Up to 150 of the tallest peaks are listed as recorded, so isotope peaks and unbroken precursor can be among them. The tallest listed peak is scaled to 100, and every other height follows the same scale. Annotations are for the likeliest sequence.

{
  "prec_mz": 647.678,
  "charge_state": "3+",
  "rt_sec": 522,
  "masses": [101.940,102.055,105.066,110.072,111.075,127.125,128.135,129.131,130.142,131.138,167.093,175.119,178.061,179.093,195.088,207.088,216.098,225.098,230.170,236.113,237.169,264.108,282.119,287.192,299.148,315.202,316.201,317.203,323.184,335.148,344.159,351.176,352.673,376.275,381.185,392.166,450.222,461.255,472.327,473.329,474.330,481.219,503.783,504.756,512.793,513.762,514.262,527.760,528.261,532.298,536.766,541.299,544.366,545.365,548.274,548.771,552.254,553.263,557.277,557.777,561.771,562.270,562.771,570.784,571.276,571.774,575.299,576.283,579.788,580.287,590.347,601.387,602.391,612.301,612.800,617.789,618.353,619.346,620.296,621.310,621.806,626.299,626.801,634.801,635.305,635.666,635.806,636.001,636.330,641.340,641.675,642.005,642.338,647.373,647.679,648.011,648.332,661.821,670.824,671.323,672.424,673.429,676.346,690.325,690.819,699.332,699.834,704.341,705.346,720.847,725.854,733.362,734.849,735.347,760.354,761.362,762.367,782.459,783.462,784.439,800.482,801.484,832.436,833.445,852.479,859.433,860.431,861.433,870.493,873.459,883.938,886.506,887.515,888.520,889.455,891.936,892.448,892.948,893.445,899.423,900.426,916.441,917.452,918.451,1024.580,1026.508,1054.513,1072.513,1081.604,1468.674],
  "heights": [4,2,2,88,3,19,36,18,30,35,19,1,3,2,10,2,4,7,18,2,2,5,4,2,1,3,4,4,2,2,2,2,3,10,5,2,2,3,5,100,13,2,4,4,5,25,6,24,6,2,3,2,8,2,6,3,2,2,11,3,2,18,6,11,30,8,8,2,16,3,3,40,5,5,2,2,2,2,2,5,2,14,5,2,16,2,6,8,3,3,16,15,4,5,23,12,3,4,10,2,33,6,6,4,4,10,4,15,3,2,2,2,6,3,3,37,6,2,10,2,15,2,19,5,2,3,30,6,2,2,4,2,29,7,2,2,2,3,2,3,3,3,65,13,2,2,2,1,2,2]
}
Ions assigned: y1 +K[TMT6plex] at 376.28; y2 +P at 473.33; y2²⁺ at 237.17; y3 +A at 544.37; y4 +G at 601.39; y5 +A at 672.42; y6 +Q at 800.48; y7 +S at 887.52; y8 +H at 1024.58; y8²⁺ at 512.79; y9 +G at 1081.60; y9²⁺ at 541.30; y11²⁺ +GV at 619.35; b1 +[TMT6plex]-G at 287.19; b3 +SS at 461.26; b4 +N at 575.30; b5 +E at 704.34; b6 +G at 761.36; b7 +V at 860.43; b8 +G at 917.45; b9 +H at 1054.51; b9²⁺ at 527.76; b10²⁺ +S at 571.28; b11²⁺ +Q at 635.31; b12²⁺ +A at 670.82; b13²⁺ +G at 699.33; b14²⁺ +A at 734.85; y6-NH3 at 783.46; y7-NH3 at 870.49; y8-H2O²⁺ at 503.78; y9-H2O²⁺ at 532.30; b10-H2O²⁺ at 562.27; b11-H2O²⁺ at 626.30; b12-H2O²⁺ at 661.82; b13-H2O²⁺ at 690.33; b14-H2O²⁺ at 725.85; a5 at 676.35; a7 at 832.44; a8 at 889.46; precursor-H2O³⁺ at 641.68; precursor³⁺ at 647.68; int GH-CO at 167.09; int GH at 195.09; int HS-H2O at 207.09; int SQ at 216.10; int HS at 225.10; int GHS-H2O at 264.11; int GHS at 282.12; int SQAG at 344.16; int GVGH at 351.18; int VGHS at 381.19; Imm-E at 102.06; Imm-H at 110.07; intact tag at 230.17; reporter ion at 127.13; reporter ion at 128.14; reporter ion at 129.13; reporter ion at 130.14; reporter ion at 131.14; Imm-H isotope at 111.08; y2 isotope at 474.33; b9²⁺ isotope at 528.26; y3 isotope at 545.37; b10-H2O²⁺ isotope at 562.77; b10²⁺ isotope at 571.77; y4 isotope at 602.39; b11-H2O²⁺ isotope at 626.80; b11²⁺ isotope at 635.81; precursor-H2O³⁺ isotope at 642.01; precursor-H2O³⁺ 2nd isotope at 642.34; precursor³⁺ isotope at 648.01; b12²⁺ isotope at 671.32; y5 isotope at 673.43; b13²⁺ isotope at 699.83; b5 isotope at 705.35; b14²⁺ isotope at 735.35; b6 isotope at 762.37; y6 isotope at 801.48; a7 isotope at 833.45; b7 isotope at 861.43; y7 isotope at 888.52; b8 isotope at 918.45
Match: [TMT6plex]-GSSNEGVGHSQAGAPK[TMT6plex]
Estimated probability: 99%
Theoretical neutral mass: 1940.0117 Da
Backbone bonds with an ion: 14 of 15
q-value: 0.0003
Source protein: Regulation of nuclear pre-mRNA domain-containing protein 2 (RPRD2, A0A8V1ADY4)
Organism: Gallus gallus

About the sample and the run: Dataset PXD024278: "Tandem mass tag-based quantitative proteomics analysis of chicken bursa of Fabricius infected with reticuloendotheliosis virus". The sample under study is from Gallus gallus. Experimental condition: strain: specific-pathogen-free chicken; material: bursa of Fabricius; fraction: 8. Protein digestion was performed with trypsin. Instrument: Q Exactive Plus, HCD.